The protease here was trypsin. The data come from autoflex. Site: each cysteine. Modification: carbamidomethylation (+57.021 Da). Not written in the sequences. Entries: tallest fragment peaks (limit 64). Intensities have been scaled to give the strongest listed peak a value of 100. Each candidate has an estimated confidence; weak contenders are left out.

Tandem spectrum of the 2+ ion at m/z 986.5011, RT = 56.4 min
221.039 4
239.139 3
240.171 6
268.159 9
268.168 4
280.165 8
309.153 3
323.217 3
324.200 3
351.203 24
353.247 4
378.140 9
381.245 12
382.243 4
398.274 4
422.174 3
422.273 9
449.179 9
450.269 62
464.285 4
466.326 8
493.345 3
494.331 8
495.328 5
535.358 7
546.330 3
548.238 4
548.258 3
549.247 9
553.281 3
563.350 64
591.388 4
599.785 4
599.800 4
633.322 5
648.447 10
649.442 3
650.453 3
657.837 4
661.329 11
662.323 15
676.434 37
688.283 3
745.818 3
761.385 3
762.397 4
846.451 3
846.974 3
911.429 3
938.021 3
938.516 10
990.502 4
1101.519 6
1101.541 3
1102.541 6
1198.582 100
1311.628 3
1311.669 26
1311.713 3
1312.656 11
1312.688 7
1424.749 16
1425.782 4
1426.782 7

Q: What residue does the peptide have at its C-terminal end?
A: Arginine (R)

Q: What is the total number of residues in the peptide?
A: Residue count: 18.

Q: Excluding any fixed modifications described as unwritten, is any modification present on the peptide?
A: Yes, list phosphorylation on S1.

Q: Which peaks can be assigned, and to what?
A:
- 662.323: y5
- 761.385: y6 +V
- 1101.541: y10
- 1198.582: y11 +P
- 599.800: y11++
- 1311.669: y12 +L
- 1424.749: y13 +L
- 846.451: y16++ +PAV
- 378.140: b3 +S[+79.9663]LP
- 449.179: b4 +A
- 548.258: b5 +V
- 661.329: b6 +L
- 280.165: b3-H3PO4
- 351.203: b4-H3PO4
- 450.269: b5-H3PO4
- 563.350: b6-H3PO4
- 676.434: b7-H3PO4
- 309.153: int PGGP
- 381.245: int LPAV
- 494.331: int PAVLL
- 591.388: int PAVLLP

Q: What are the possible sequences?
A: S[+79.9663]LPAVLLPGGPEVMELNR (confidence 99%)

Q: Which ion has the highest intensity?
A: m/z 1198.582 represents y11, namely the last 11 residues (PGGPEVMELNR), charge 1+.